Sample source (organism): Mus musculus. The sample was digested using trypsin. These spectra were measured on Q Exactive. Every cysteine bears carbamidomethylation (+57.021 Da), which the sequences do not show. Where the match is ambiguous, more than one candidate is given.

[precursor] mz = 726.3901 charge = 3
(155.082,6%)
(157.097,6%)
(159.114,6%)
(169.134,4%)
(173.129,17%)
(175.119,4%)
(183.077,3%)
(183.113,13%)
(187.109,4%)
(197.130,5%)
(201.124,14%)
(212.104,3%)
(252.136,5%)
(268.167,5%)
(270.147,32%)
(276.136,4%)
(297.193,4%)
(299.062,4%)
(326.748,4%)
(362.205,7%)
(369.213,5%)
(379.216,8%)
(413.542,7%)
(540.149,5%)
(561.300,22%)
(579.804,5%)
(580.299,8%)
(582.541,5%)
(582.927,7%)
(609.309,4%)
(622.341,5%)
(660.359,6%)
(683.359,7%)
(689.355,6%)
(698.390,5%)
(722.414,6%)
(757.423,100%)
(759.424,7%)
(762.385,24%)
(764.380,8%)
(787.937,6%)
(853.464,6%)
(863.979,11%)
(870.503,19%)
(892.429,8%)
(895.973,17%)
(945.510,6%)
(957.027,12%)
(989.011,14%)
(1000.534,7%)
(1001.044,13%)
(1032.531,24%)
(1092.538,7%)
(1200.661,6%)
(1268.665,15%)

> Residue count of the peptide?
The peptide has 20 residues.

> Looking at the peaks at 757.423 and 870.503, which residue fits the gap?
The observed gap, 113.080, agrees with the residue mass of leucine or isoleucine (L/I), 113.084.

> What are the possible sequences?
ISSVSEVM(ox)KDSKLPVAQSQK
Match confidence: 99%

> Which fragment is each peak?
mz,ion
159.114,SV-CO internal
169.134,PV-CO internal
173.129,a2
183.113,b2-H2O
187.109,SV internal
197.130,PV internal
201.124,b2
268.167,PVA internal
270.147,b3-H2O
362.205,y3
369.213,b4-H2O
379.216,y7 2+
561.300,y5
757.423,y7
787.937,y14 2+
863.979,y16-CH4SO 2+
870.503,y8
895.973,y16 2+
945.510,y17 2+
957.027,y18-CH4SO 2+
989.011,y18 2+
1000.534,y19-CH4SO 2+
1001.044,y19-CH4SO 2+ isotope
1032.531,y19 2+
1092.538,b10
1200.661,y11